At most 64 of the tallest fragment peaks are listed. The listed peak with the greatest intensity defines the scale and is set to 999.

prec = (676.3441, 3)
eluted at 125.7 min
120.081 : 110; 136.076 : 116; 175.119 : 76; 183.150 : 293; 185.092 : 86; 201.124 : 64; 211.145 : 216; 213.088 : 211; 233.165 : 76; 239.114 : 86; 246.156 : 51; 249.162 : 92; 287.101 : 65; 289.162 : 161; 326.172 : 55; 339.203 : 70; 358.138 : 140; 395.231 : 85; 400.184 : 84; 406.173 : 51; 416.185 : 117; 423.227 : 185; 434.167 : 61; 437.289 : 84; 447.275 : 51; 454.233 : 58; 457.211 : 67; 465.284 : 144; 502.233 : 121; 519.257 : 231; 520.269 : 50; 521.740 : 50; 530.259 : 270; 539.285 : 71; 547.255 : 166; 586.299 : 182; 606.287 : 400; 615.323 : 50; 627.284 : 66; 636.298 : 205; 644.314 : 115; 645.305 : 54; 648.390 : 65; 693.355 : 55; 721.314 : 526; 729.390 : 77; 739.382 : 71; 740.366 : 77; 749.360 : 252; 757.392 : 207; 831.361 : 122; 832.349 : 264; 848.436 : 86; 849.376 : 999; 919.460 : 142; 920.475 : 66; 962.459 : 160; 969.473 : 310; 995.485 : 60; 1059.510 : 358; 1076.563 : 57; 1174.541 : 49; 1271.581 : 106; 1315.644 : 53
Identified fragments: y1 175.119, y2 246.156, y6 586.299, y7 749.360, y8 848.436, y9 919.460, b3 358.138, b4 457.211, b9 995.485, y4-H2O 454.233, Imm-Y 136.076
ID: NDQVPLDVNLAVYGGPEAR (0.90)
Mods: none; Monoisotopic mass: 2026.0120 Da; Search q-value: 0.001; Protein match: Electron transfer flavoprotein-ubiquinone oxidoreductase, mitochondrial (let-721, Q11190); Location: 520-538; Protein's organism: Caenorhabditis elegans
Further peaks fit a co-eluting peptide: IGNDFPLPDPIQDSTENR (3+), giving y2 289.162, b4 400.184, y4 519.257, b5 547.255, y5 606.287, y6 721.314, b7 757.392, y7 849.376, y8 962.459, b9 969.473, y9 1059.510, y10 1174.541

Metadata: Biological source: Caenorhabditis elegans. The study asks how two protective Pseudomonas isolates from the natural C. elegans microbiota change the host proteome. Wild-type worms were raised on peptone-free medium plates with lawns of P. lurida MYb11, P. fluorescens MYb115 or the control E. coli OP50, and were harvested as young adults, with four biological replicates per diet. Recorded for this sample: material: whole body; genotype: wild type; treatment: Escherichia coli OP50 (control); time: 12 h post L4 (young adult); medium: peptone-free medium plates. The sample was digested using trypsin. Instrument: Orbitrap Fusion Lumos, HCD.